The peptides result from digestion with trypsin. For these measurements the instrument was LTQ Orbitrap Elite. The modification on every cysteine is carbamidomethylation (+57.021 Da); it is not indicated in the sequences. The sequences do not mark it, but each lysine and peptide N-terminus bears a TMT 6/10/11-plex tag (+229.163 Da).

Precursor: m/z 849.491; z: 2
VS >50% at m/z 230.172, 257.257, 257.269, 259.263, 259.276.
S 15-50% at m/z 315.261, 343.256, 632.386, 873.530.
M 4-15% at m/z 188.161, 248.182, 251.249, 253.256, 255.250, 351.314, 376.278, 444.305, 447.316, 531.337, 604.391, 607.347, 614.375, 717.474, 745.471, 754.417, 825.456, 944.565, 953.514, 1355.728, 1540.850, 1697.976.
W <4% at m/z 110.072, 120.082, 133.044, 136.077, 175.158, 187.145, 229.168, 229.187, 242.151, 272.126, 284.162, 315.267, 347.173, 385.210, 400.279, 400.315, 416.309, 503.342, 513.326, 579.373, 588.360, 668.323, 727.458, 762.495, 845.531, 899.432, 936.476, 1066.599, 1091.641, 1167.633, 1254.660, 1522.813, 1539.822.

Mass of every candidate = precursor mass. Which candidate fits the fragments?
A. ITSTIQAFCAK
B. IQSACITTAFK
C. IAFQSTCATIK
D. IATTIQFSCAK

A; ITSTIQAFCAK. b and y ions matched to peaks: 16 for A, 3 for B, 3 for C and 6 for D.

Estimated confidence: 99%
Labelled peaks: 120.082 is Imm-F, 133.044 is Imm-C(cam), 230.172 is intact tag, 315.261 is a1, 343.256 is b1, 347.173 is internal QAF, 376.278 is y1, 416.309 is a2, 444.305 is b2, 447.316 is y2, 503.342 is a3, 513.326 is b3-H2O, 531.337 is b3, 604.391 is a4, 607.347 is y3, 614.375 is b4-H2O, 632.386 is b4, 717.474 is a5, 727.458 is b5-H2O, 745.471 is b5, 754.417 is y4, 825.456 is y5, 845.531 is a6, 873.530 is b6, 944.565 is b7, 953.514 is y6, 1066.599 is y7, 1091.641 is b8, 1355.728 is y10, 1697.976 is precursor